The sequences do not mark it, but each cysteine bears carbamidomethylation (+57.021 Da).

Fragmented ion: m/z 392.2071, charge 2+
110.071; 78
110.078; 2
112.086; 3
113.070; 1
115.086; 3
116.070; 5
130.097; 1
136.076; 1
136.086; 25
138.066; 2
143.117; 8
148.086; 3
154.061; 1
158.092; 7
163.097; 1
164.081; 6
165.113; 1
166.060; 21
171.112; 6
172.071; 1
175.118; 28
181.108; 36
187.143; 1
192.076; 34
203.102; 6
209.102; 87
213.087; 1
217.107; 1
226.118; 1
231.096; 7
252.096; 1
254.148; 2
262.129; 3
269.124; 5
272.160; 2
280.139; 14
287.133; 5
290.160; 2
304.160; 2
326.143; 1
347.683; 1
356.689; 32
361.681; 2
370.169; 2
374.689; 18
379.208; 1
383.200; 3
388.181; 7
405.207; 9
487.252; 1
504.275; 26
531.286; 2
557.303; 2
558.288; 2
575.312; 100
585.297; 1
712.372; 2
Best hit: AHAVTER
Confidence in the match: very strong
Also possible: none in contention
Molecular formula: C32H54N12O11; Precursor error: -4.9 ppm; Intensity explained: 77%; From protein: SWI/SNF-related matrix-associated actin-dependent regulator of chromatin subfamily A member 4 (SMARCA4, P51532); Residues: 735-741; Protein's organism: Homo sapiens; Order not shown by the fragments: none
Explained peaks:
H immonium	110.071
R-NH3 immonium	112.086
internal AV-CO	143.117
y1-NH3	158.092
internal AV	171.112
y1	175.118
a2	181.108
internal TE-CO	203.102
b2	209.102
internal TE-H2O	213.087
internal TE	231.096
internal AVT-H2O	254.148
b3-H2O	262.129
internal AVT	272.160
b3	280.139
y2-NH3	287.133
y2	304.160
y6-H2O²⁺	347.683
y6²⁺	356.689
b4	379.208
precursor-H2O²⁺	383.200
y3-NH3	388.181
y3	405.207
y4-NH3	487.252
y4	504.275
y5-H2O	557.303
y5-NH3	558.288
y5	575.312
y6	712.372

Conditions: Species of origin: Homo sapiens. Conditions of this sample: strain: Expi293F; material: purified recombinant PBAF complex bound to acetylated nucleosome; treatment: DSS cross-linking with ADP-BeF3. Protein cleavage by trypsin. Acquisition: HCD on Q Exactive.